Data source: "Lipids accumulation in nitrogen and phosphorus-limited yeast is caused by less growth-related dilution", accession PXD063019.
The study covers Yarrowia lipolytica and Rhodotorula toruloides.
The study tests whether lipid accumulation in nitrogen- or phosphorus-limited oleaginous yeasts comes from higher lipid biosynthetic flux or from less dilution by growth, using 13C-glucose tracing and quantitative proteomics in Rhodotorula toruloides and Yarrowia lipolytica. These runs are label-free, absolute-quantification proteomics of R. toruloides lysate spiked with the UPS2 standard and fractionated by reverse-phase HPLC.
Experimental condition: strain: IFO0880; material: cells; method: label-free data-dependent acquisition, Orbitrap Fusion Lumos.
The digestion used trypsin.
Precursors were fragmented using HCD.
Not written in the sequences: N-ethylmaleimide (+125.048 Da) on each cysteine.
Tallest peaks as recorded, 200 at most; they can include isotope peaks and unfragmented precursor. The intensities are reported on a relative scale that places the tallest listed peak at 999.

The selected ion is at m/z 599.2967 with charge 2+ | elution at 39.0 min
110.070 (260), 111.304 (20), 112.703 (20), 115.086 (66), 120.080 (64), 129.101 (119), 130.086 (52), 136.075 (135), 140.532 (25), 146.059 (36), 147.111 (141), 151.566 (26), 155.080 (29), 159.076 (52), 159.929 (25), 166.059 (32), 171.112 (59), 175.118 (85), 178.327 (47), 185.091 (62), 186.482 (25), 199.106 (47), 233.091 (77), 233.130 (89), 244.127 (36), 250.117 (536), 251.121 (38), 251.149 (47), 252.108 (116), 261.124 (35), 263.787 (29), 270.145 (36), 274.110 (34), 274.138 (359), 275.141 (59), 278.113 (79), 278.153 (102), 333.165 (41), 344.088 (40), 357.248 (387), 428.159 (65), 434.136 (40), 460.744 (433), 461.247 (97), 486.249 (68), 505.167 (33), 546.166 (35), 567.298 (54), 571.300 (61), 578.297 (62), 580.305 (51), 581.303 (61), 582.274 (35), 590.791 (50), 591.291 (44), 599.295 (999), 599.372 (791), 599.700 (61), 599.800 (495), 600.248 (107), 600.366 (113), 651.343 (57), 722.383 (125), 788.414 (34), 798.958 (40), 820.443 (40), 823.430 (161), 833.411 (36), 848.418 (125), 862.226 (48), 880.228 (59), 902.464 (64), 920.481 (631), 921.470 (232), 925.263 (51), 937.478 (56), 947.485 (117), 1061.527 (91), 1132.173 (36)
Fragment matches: y1 at 147.111, y5 at 580.305, y6 at 651.343, y7 at 722.383, y8 at 823.430, y9 at 920.481, y9++ at 460.744, b2 at 278.113, y1-H2O at 129.101, y1-NH3 at 130.086, y9-H2O at 902.464, a2 at 250.117, prec-NH3++ at 590.791, prec++ at 599.295, internal-TAA at 244.127, internal-PTA at 270.145, immonium F at 120.080, immonium Y at 136.075, a2 iso1 at 251.121, y9++ iso1 at 461.247, prec-NH3++ iso1 at 591.291, prec++ iso1 at 599.800
Call: NYPTAASFAQK - confident, 99%
Elemental formula: C54H80N14O17 | Precursor mass error: -3.1 ppm | Explained intensity: 48% | Bond coverage: 6 of 10 | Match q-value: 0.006 | Residues whose order the peaks leave open: N1-Y2, S7-Q10